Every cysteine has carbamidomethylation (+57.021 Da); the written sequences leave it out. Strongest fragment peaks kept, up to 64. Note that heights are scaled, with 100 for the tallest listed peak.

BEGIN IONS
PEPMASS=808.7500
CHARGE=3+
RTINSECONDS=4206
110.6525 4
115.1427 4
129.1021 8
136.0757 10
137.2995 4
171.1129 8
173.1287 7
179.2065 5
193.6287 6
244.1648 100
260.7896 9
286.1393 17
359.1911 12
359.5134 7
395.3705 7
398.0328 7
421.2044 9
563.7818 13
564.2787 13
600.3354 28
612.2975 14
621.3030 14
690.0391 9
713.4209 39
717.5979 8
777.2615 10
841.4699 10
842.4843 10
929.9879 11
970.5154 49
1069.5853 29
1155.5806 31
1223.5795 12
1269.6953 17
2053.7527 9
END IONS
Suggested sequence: IGDYVQQHGGVSLVEQLLQDPK as its M+1 isotope - 0.85
Mods: none; Chemical formula: C107H171N29O35; Monoisotopic mass: 2422.2492 Da; Explained intensity: 74%; Bond coverage: 12 of 21; Protein: Histidine--tRNA ligase, cytoplasmic (HARS1, P12081); Protein positions: 267-288; Protein's organism: Homo sapiens; Observed mass: 2423.228 Da (M+1 peak); Order not fixed by the main ion series: Y4-V11, L18-Q19, P21-K22
Fragment annotation:
  244.1648 y2
  970.5154 y8
  713.4209 y6
  1155.5806 y21++
  1069.5853 y9
  600.3354 y5
  286.1393 b3
  1269.6953 y11
  621.3030 b12++
  612.2975 b12-H2O++
  1223.5795 b12-H2O
  359.1911 y3
  929.9879 y17-NH3++
  841.4699 y7
  136.0757 immonium Y
  171.1129 b2
  129.1021 y1-H2O

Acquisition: Sample source (organism): Homo sapiens. The peptides result from digestion with trypsin. The experiment used HCD for fragmentation.